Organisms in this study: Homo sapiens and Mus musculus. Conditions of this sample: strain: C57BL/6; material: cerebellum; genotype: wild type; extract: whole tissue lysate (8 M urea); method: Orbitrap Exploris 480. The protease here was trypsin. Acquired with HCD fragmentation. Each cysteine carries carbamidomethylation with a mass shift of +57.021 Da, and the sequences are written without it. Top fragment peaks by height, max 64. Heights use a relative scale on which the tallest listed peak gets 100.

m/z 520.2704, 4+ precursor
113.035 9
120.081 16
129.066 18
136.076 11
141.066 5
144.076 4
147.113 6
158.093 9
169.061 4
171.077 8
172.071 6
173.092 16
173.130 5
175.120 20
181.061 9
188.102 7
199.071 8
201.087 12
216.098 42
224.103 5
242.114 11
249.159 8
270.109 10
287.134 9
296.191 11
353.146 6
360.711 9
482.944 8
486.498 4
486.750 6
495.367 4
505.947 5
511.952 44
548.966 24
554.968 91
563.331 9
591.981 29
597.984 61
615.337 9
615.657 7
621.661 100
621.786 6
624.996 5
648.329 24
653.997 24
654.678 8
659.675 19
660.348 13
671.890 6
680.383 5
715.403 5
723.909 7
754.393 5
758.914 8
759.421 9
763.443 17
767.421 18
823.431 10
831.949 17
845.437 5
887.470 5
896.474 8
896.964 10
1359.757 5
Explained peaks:
ion	m/z
y1	175.120
y4^2+	296.191
y5^2+	360.711
y11^2+	723.909
y11^3+	482.944
y12^2+	767.421
y12^3+	511.952
y13^2+	831.949
y13^3+	554.968
y14^2+	896.474
y14^3+	597.984
y15^3+	621.661
y16^3+	659.675
b2	216.098
b3	287.134
y1-NH3	158.093
y9-NH3^2+	615.337
y10-NH3^2+	671.890
y11-NH3^2+	715.403
y12-NH3^2+	758.914
y13-NH3^2+	823.431
y14-H2O^2+	887.470
b2-NH3	199.071
b3-NH3	270.109
a2	188.102
internal AE-CO	173.092
internal AE	201.087
immonium F	120.081
y12-NH3^2+ 13C	759.421
Proposed sequence: TNAEESSLQRLEELFRR (confidence 99%)
PTMs: none; Elemental formula: C87H144N28O31; Share of listed intensity explained: 64%; Cleavages seen: 9 of 16; Source protein: DCN1-like protein 3 (Dcun1d3, Q8K0V2); Protein positions: 81-97; Residues the ladder does not order: S7-E12, L14-R16